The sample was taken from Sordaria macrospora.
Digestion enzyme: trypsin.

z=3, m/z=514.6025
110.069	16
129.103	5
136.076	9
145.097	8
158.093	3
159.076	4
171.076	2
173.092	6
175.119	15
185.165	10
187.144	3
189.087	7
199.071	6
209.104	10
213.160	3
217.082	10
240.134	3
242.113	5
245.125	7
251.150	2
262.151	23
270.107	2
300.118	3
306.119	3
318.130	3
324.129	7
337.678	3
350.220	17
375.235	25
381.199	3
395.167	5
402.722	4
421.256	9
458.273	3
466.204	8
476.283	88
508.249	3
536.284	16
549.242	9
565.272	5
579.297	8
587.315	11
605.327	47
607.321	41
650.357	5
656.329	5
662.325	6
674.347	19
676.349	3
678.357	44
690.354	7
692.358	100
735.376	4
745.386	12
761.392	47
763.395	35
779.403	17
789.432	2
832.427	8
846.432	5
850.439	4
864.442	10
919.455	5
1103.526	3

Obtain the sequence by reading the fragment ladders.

The precursor sits at m/z 514.6025 with charge 3+, so the neutral mass is 1540.786 Da.

The y ions, taken from the C-terminus, build up from water plus a proton (19.018):
y1 175.119: +156.101 = R
y2 262.151: +87.032 = S
y3 375.235: +113.084 = L/I
y4 476.283: +101.048 = T
y5 605.327: +129.044 = E
y6 692.358: +87.031 = S
y7 763.395: +71.037 = A
y8 864.442: +101.047 = T
The gap from the last y ion to the whole peptide (MH+) is 677.35, which corresponds to an unresolved gap

b ions, from the N-terminus, starting at a proton (1.007):
b2 213.160: +212.153 = a gap, perhaps L/I + V
b3 350.220: +137.060 = H
b4 421.256: +71.036 = A
b5 536.284: +115.028 = D
b6 607.321: +71.037 = A
b7 678.357: +71.036 = A
b8 779.403: +101.046 = T
b9 850.439: +71.036 = A

Result: <gap 212.153>HADAATASETLSR, incomplete where a mass is shown. Read L as L or I.

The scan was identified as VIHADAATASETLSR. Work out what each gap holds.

The gap of 212.153 is VI, calculated 212.152.
The whole peptide comes to 1540.785 Da, against 1540.786 measured.

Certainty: high, 99%
Fragment ions: 110.069 -> imm. H, 145.097 -> int. AT-CO, 158.093 -> y1-NH3, 159.076 -> int. AS, 173.092 -> int. AT, 175.119 -> y1, 185.165 -> a2, 189.087 -> int. SE-CO, 199.071 -> int. SE-H2O, 209.104 -> int. HA, 213.160 -> b2, 217.082 -> int. SE, 245.125 -> y2-NH3, 251.150 -> int. IH, 262.151 -> y2, 300.118 -> int. SET-H2O, 318.130 -> int. SET, 324.129 -> int. HAD, 337.678 -> y6-H2O 2+, 350.220 -> b3, 375.235 -> y3, 381.199 -> b8-H2O 2+, 395.167 -> int. HADA, 421.256 -> b4, 458.273 -> y4-H2O, 476.283 -> y4, 536.284 -> b5, 587.315 -> y5-H2O, 605.327 -> y5, 607.321 -> b6, 674.347 -> y6-H2O, 678.357 -> b7, 692.358 -> y6, 745.386 -> y7-H2O, 761.392 -> b8-H2O, 763.395 -> y7, 779.403 -> b8, 832.427 -> b9-H2O, 846.432 -> y8-H2O, 850.439 -> b9, 864.442 -> y8, 1103.526 -> y11-H2O